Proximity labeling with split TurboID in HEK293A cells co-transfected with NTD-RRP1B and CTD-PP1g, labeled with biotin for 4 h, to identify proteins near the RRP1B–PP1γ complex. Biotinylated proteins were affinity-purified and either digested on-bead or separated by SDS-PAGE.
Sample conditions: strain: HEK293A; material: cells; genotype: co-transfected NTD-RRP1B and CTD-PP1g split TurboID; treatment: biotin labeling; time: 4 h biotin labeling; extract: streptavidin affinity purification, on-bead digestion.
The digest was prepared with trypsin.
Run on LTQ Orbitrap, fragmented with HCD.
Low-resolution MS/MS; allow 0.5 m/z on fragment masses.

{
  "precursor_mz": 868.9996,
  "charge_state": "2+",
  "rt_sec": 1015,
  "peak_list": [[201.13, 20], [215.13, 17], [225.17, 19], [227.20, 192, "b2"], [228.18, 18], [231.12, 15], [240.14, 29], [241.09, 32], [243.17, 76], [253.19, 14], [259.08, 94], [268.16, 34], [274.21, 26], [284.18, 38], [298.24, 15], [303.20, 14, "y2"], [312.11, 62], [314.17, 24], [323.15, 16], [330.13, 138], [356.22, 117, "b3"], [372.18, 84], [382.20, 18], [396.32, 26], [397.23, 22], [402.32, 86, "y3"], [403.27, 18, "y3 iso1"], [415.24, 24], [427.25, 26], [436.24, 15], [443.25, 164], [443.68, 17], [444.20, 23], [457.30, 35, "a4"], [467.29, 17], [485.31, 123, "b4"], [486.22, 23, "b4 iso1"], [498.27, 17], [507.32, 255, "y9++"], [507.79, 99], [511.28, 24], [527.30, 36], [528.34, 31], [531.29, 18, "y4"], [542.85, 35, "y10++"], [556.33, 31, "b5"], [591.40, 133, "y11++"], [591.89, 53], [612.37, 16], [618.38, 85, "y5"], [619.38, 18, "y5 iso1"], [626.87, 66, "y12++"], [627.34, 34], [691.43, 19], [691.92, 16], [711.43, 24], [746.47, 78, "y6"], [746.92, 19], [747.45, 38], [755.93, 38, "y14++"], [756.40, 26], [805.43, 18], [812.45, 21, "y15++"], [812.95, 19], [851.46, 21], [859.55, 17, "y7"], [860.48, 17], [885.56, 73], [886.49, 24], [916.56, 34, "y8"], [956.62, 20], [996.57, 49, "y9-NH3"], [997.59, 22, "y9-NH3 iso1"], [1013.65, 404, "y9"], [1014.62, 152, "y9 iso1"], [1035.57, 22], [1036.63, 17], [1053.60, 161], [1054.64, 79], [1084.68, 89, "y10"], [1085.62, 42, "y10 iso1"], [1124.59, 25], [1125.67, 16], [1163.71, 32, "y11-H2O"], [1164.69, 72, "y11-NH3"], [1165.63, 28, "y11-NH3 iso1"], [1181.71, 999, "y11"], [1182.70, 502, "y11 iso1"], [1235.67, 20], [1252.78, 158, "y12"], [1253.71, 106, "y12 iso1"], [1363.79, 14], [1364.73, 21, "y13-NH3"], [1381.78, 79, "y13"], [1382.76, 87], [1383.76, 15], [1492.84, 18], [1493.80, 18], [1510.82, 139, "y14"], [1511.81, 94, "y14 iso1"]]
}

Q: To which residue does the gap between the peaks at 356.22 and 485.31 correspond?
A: A difference of 129.09 is observed; it matches glutamate (E), residue mass 129.04.

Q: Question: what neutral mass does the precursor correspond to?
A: The value is 1735.985 Da, the product of (m/z − 1.00728) and 2.

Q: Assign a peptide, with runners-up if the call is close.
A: IIEEAPAPGIKSEVRK
Estimated confidence: very high
Other possibilities: none close

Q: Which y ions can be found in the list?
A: y2, y3, y4, y5, y6, y7, y8, y9, y10, y11, y12, y13, y14 and y15.

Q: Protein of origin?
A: Methylcrotonoyl-CoA carboxylase subunit alpha, mitochondrial (MCCC1, Q96RQ3), residues 285 to 300.

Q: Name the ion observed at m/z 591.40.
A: mz=591.40; ion=y11++; description=the last 11 residues (PAPGIKSEVRK), charge 2+